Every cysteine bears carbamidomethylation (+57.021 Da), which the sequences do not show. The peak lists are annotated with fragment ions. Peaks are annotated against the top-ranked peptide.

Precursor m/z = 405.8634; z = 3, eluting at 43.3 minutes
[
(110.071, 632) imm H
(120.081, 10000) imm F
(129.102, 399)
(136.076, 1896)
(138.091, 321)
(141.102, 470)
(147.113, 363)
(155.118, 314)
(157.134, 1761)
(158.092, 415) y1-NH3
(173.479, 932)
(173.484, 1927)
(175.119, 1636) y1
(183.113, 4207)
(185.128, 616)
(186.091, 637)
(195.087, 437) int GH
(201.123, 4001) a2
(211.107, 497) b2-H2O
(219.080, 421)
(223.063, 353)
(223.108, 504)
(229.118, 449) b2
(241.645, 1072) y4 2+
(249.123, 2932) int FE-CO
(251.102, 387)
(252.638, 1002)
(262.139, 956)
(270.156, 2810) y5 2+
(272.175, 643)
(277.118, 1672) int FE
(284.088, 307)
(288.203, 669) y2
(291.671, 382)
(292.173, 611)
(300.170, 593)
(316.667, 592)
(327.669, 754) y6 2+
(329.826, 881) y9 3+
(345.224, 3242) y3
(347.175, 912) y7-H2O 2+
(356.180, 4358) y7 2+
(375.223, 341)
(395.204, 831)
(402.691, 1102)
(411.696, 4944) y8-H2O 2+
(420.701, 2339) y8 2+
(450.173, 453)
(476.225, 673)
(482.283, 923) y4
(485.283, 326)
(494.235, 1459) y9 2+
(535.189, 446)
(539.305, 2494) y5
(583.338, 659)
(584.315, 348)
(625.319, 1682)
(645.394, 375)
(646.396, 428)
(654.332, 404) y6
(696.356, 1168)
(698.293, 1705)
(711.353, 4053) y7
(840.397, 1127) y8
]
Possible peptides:
- EVFEGDGHGLR, probability 99%
PTMs: none
Chemical formula: C52H78N16O18
Theoretical neutral mass: 1214.5680 Da
Bond coverage: 9 of 10
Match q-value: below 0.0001
Protein: protein-serine/threonine phosphatase (CHLRE_09g410600v5, A8J4N7)
Position in protein: 13-23
Taxon: Chlamydomonas reinhardtii

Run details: The sample originates from Chlamydomonas reinhardtii. Recorded for this sample: material: soluble secretome of mating gametes; extract: SDS-PAGE gel slice, tryptic digest. Protease for the digest: trypsin. The spectra come from Orbitrap Fusion, and fragmentation was by HCD.